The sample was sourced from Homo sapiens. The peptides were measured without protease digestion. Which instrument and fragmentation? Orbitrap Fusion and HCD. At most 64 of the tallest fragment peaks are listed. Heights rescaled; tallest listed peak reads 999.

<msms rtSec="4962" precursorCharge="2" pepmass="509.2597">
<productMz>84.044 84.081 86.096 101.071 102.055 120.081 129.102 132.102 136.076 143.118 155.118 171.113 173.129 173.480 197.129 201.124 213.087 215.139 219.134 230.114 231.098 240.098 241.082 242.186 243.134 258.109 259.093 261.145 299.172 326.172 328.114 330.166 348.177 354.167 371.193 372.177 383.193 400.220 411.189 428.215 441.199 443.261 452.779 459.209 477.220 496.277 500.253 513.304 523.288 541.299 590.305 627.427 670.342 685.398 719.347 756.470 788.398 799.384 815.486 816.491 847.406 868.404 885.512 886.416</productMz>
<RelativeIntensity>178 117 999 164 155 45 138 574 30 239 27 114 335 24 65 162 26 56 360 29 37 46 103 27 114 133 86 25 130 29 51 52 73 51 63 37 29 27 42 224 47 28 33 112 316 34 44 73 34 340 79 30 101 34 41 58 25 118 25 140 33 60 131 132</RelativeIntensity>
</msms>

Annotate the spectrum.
{"132.10": "y1 +L", "219.13": "y2 +S", "348.18": "y3 +E", "477.22": "y4 +E", "590.31": "y5 +I", "719.35": "y6 +E", "847.41": "y7 +Q", "171.11": "b2 +GL", "299.17": "b3 +Q", "428.22": "b4 +E", "541.30": "b5 +I", "670.34": "b6 +E", "799.38": "b7 +E", "886.42": "b8 +S", "201.12": "y2-H2O", "330.17": "y3-H2O", "459.21": "y4-H2O", "411.19": "b4-NH3", "523.29": "b5-H2O", "868.40": "b8-H2O", "143.12": "a2", "400.22": "a4", "513.30": "a5", "500.25": "parent-H2O²⁺", "215.14": "internal-EI-CO", "230.11": "internal-QE-CO", "231.10": "internal-EE-CO", "240.10": "internal-QE-H2O", "241.08": "internal-EE-H2O", "243.13": "internal-EI", "258.11": "internal-QE", "259.09": "internal-EE", "354.17": "internal-EIE-H2O", "371.19": "internal-LQE", "372.18": "internal-EIE", "84.04": "immonium E-H2O", "86.10": "immonium L/I", "101.07": "immonium Q", "102.06": "immonium E"}

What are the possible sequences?
GLQEIEESL
How sure: almost certain, 99%

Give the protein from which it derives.
MIT domain-containing protein 1 (MITD1, Q8WV92), residues 169 to 177.

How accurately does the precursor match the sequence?
Theoretical m/z 509.2586; mass error +2.2 ppm.

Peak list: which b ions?
b2, b3, b4, b5, b6, b7 and b8.